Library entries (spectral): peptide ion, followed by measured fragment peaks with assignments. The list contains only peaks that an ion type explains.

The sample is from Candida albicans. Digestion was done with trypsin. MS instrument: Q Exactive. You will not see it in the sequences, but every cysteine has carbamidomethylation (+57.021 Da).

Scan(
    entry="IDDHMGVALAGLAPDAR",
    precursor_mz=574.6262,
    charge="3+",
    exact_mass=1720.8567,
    peak_list=[(143.118, 7, "internal VA-CO"), (157.134, 10, "internal AL-CO"), (171.113, 6, "internal VA"), (175.119, 11, "y1"), (185.128, 6, "internal AL"), (201.123, 9, "a2"), (213.087, 4, "internal PD"), (229.622, 13, "y4++"), (242.150, 8, "internal LAG"), (246.156, 87, "y2"), (284.125, 4, "internal APD"), (361.185, 6, "y3"), (441.211, 9, "y4-NH3"), (458.236, 58, "y4"), (481.207, 5, "b4"), (529.273, 56, "y5"), (612.249, 8, "b5"), (642.359, 15, "y6"), (669.266, 19, "b6"), (699.378, 91, "y7"), (740.335, 11, "a7"), (768.334, 27, "b7"), (770.422, 48, "y8"), (811.377, 10, "a8"), (839.372, 100, "b8"), (952.456, 29, "b9"), (1023.501, 5, "b10"), (1080.515, 22, "b11")]
)
How sure: very high, 99%

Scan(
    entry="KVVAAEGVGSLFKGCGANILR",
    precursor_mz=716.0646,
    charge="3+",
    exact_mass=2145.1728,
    peak_list=[(175.119, 13, "y1"), (240.099, 13, "internal AEG-H2O"), (258.108, 26, "internal AEG"), (288.204, 7, "y2"), (357.179, 6, "internal AEGV"), (486.251, 6, "y9-NH3++"), (494.772, 8, "y9++"), (568.307, 8, "y10++"), (643.387, 13, "y6"), (803.426, 10, "y7"), (860.440, 100, "y8"), (988.544, 35, "y9"), (1135.611, 32, "y10"), (1248.693, 15, "y11"), (1335.709, 8, "y12"), (1392.744, 38, "y13"), (1548.826, 23, "y15"), (1677.885, 30, "y16"), (1748.911, 40, "y17"), (1819.941, 59, "y18"), (1919.021, 98, "y19"), (2018.089, 29, "y20"), (2146.186, 16, "precursor")]
)
How sure: very high, 99%